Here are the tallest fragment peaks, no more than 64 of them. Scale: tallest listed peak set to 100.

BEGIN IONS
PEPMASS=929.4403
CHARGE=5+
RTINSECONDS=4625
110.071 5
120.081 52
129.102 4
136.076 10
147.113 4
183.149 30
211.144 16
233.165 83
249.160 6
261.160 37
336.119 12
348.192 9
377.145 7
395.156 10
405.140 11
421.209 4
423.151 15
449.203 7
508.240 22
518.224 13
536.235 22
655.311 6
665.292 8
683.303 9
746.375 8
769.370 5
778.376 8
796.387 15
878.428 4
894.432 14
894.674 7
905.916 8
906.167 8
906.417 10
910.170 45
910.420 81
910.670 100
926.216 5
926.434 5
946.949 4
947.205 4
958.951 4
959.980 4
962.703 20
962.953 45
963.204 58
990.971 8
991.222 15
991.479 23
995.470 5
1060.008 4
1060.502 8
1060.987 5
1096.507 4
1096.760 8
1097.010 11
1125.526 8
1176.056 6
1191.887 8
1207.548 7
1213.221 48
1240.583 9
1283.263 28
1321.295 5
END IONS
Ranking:
1. FLSN[Deamidated]GYIPIPGQQDKDNFQETMEAMHIM[Oxidation]GFSHEEILSMLK	45%
2. FLSN[Deamidated]GYIPIPGQQDKDNFQETMEAMHIMGFSHEEILSM[Oxidation]LK	40%
What each peak is for the leading candidate:
110.071: imm H
120.081: imm F
129.102: y1-H2O
136.076: imm Y
147.113: y1
233.165: a2
261.160: b2
336.119: internal-N[Deamidated]GY
348.192: b3
377.145: internal-DNF
423.151: internal-SN[Deamidated]GY
449.203: internal-N[Deamidated]GYI
655.311: a6
665.292: b6-H2O
683.303: b6
769.370: y13++
778.376: b7-H2O
796.387: b7
1060.008: y18++
1060.502: y18++ isotope
1125.526: y19++
1176.056: y20++
1213.221: y31+++
1283.263: y33+++

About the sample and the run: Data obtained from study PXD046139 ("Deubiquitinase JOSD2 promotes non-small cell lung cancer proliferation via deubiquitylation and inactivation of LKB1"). Organism(s): Homo sapiens. Recorded for this sample: material: cell lysate affinity pull-down. The proteins had been digested by trypsin. Instrument used: Q Exactive Plus. Fragmentation used: HCD.